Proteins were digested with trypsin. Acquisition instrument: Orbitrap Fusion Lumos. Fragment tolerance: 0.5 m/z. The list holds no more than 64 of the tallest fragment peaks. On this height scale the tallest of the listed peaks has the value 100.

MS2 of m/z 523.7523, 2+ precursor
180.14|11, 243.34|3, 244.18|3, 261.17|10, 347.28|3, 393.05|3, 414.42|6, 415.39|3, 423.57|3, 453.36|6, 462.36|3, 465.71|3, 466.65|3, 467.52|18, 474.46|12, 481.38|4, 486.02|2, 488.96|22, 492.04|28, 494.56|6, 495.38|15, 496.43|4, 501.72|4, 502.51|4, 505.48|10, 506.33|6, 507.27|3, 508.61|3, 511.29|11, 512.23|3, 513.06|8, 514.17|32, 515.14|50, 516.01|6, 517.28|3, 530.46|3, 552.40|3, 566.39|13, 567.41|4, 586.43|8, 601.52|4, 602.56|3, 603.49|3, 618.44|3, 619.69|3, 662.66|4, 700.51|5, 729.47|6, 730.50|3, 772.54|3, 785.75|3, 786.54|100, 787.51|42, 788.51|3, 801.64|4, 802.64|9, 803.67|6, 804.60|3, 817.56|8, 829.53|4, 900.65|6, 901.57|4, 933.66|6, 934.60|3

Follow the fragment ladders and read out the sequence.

Precursor m/z 523.7523 at 2+ works out to 1045.490 Da neutral mass.

y series from the C-terminal end, starting value H2O + H+ (19.018):
y? 495.38: +476.36 = residues left unassigned
y? 566.39: +71.01 = A
y? 729.47: +163.08 = Y
y? 786.54: +57.07 = G
y? 933.66: +147.12 = possibly F, or M(+15.99)
Delta mass, final y ion to intact peptide (MH+): 112.84 = L/I

Starting from a proton (1.007), the b series reads from the N-terminus:
b2 261.17: +260.16 = a gap that could be E + M, or F + L/I, or L/I + M(+15.99), or P + Y
b4 481.38: +220.21 = a gap that could be G + Y
b5 552.40: +71.02 = A
b7 772.54: +220.14 = a gap that could be G + Y
b8 900.65: +128.11 = K/Q
Subtract the last b ion from the whole peptide (MH+, less water): 127.84 = K/Q

That gives L{147.12}GYA{220.14}(K/Q)(K/Q); these steps do not settle the rest. L = Leu or Ile.

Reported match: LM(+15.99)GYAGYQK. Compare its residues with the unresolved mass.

M(+15.99) weighs 147.035, for the gap of 147.12.
GY weighs 220.085, for the gap of 220.14.
Total: 1045.490 Da calculated, 1045.490 Da from the precursor.

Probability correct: 99%
Fragment assignments: 786.54 y7 | 515.14 precursor-H2O++ | 787.51 y7 isotope | 467.52 y8++ | 495.38 y4 | 566.39 y5 | 261.17 b2 | 933.66 y8 | 900.65 b8 | 729.47 y6 | 496.43 y4 isotope | 567.41 y5 isotope | 481.38 b4 | 901.57 b8 isotope | 934.60 y8 isotope | 552.40 b5 | 772.54 b7 | 243.34 b2-H2O | 730.50 y6 isotope